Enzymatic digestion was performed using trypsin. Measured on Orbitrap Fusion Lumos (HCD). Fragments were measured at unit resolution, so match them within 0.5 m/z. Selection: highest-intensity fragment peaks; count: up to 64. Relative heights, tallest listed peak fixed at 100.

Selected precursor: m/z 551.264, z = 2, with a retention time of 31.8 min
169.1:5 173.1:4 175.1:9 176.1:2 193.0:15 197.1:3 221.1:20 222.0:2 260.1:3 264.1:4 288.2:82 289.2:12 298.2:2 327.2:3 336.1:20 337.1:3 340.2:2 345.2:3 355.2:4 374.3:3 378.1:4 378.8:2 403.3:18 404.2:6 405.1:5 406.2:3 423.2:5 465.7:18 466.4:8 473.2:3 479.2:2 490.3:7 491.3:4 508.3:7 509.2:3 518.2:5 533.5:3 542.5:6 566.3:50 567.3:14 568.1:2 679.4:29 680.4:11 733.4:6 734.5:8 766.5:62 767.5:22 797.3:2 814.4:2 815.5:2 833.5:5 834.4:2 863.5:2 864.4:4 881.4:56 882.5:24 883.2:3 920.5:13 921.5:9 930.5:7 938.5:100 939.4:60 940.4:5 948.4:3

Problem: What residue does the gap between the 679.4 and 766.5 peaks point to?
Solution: The difference is 87.1, which corresponds to serine (S), residue mass 87.0.

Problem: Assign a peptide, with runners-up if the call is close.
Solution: YGDSLYDIR - 99%

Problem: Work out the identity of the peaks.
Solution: y(8) (938.5), y(2) (288.2), y(6) (766.5), y(8) isotope (939.4), y(7) (881.4), y(4) (566.3), y(5) (679.4), y(7) isotope (882.5), y(6) isotope (767.5), b(3) (336.1), b(2) (221.1), y(3) (403.3), a(2) (193.0), y(4) isotope (567.3), y(8)-H2O (920.5), y(5) isotope (680.4), y(1) (175.1), a(5) (508.3), y(3) isotope (404.2), b(4) (423.2), b(5)-H2O (518.2), y(7)-NH3 (864.4), y(7)-H2O (863.5), b(7) (814.4)

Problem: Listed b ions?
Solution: b2, b3, b4 and b7.

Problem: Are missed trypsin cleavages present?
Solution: None present.

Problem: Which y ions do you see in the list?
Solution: y1, y2, y3, y4, y5, y6, y7 and y8.